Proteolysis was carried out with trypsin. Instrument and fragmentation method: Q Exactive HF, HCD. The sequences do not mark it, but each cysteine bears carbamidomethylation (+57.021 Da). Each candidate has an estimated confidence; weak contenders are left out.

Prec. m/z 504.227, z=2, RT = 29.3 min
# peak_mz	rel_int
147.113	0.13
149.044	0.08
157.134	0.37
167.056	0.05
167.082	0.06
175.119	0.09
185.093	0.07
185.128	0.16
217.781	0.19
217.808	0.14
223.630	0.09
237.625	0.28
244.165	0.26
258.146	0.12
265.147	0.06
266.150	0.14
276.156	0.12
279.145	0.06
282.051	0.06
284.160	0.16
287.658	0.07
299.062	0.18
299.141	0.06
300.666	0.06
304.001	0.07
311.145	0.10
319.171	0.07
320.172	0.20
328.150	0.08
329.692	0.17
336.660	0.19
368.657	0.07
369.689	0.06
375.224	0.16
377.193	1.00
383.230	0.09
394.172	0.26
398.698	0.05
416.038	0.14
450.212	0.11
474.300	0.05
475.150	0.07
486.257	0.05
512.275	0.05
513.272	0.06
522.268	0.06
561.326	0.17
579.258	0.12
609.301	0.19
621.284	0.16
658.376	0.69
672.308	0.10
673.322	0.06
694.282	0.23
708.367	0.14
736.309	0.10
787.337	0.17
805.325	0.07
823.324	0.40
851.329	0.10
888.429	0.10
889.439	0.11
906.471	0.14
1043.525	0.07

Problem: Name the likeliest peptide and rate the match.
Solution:
1. ALEDEMSGR 0.99

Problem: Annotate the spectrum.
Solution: y(1) at 175.119; y(3) at 319.171; y(4) at 450.212; y(5) at 579.258; y(6) at 694.282; y(7) at 823.324; b(2) at 185.128; a(2) at 157.134
Probable co-eluting peptide: RYGPM[Oxidation]DDPSVVEK, 3+, precursor 503.57. Ions: y(1) at 147.113; y(2) at 276.156; b(2) at 320.172; y(3) at 375.224; b(3) at 377.193; y(5) at 561.326; b(5) at 621.284; y(6) at 658.376; b(6) at 736.309; b(7) at 851.329; y(8) at 888.429